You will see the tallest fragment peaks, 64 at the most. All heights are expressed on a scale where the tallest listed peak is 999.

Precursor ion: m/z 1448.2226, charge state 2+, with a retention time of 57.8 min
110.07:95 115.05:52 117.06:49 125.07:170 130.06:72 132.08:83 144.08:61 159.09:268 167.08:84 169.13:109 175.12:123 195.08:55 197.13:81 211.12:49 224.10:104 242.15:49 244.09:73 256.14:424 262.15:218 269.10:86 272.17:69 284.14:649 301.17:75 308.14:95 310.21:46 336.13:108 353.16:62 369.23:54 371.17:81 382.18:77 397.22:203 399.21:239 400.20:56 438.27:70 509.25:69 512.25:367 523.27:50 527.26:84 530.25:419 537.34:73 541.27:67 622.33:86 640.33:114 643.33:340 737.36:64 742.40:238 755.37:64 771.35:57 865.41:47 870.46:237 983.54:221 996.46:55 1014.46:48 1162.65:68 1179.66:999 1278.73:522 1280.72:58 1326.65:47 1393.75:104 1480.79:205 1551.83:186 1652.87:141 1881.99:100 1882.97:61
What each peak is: 110.07 imm(H), 159.09 imm(W), 169.13 int(VP-CO), 175.12 y1, 197.13 int(VP), 242.15 int(LQ), 244.09 int(DQ), 256.14 int(PW-CO), 262.15 y2, 269.10 int(MH), 284.14 int(PW), 310.21 int(PVL), 353.16 int(SPW-H2O), 371.17 int(SPW), 382.18 y3-NH3, 397.22 int(PWI), 399.21 y3, 438.27 int(PVLQ), 509.25 b5-H2O, 512.25 int(PWID), 527.26 b5, 530.25 y4, 537.34 int(PVLQV), 622.33 b6-H2O, 643.33 y5, 737.36 b7-H2O, 742.40 y6, 755.37 b7, 771.35 int(PWIDQM), 865.41 b8-H2O, 870.46 y7, 983.54 y8, 996.46 b9-H2O, 1014.46 b9, 1179.66 y10, 1278.73 y11, 1393.75 y12, 1480.79 y13, 1551.83 y14, 1652.87 y15, 1881.99 y17
Interpretation: VGSPWIDQMTQTASDVPVLQVIMHSR, 99%
Monoisotopic mass: 2894.4419 Da; Backbone bonds with an ion: 17 of 25; Neutral mass: 2894.431 Da; Order not fixed by the main ion series: V1-W5, I6-D7, Q8-M9, T10-Q11, P17-V18

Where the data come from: The origin of the sample is Homo sapiens. The protease used was trypsin. The experiment used HCD for fragmentation.